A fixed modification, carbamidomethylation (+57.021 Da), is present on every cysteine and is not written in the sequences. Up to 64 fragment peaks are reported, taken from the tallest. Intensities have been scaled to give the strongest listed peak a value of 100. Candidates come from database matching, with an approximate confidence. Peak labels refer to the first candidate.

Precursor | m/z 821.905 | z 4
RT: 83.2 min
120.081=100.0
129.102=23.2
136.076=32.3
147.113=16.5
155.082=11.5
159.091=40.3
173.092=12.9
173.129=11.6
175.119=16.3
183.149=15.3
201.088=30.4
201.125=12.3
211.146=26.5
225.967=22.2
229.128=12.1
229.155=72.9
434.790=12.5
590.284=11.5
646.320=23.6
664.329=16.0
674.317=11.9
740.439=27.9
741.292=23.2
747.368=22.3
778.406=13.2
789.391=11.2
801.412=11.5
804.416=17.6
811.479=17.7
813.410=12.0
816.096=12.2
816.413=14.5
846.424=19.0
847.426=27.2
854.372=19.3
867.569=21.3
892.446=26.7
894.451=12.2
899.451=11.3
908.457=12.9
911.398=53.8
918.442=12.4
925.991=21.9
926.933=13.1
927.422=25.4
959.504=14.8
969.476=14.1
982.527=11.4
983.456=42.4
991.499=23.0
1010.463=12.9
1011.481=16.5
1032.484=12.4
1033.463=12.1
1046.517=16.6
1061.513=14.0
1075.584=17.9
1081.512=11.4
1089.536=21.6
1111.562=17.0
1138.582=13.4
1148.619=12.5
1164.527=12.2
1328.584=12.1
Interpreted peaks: 120.081: imm F | 129.102: y1-H2O | 147.113: y1 | 201.125: a2 | 741.292: y6 | 846.424: y15-NH3++ | 854.372: y7 | 911.398: y8 | 926.933: b15++ | 983.456: b16++ | 1010.463: y9
Peptide matches:
- DLDQNKDDKLDFEEFIPLVVGLSM[+15.9949]ACEK	0.90
PTMs: oxidation on M24
Molecular formula: C143H226N34O50S2
Calculated monoisotopic mass: 3283.5628 Da
Explained intensity: 26%
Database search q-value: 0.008
Measured neutral mass: 3283.591 Da
Stretches of unproven order: D1-F15, P17-V19, S23-E27

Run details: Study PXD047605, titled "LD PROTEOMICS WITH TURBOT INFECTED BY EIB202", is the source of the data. Material from Scophthalmus maximus was analysed. Sample details: material: liver lipid droplets; time: 48 hours post-injection; treatment: PBS injection (control). The protease here was trypsin. These are HCD spectra acquired on Q Exactive HF.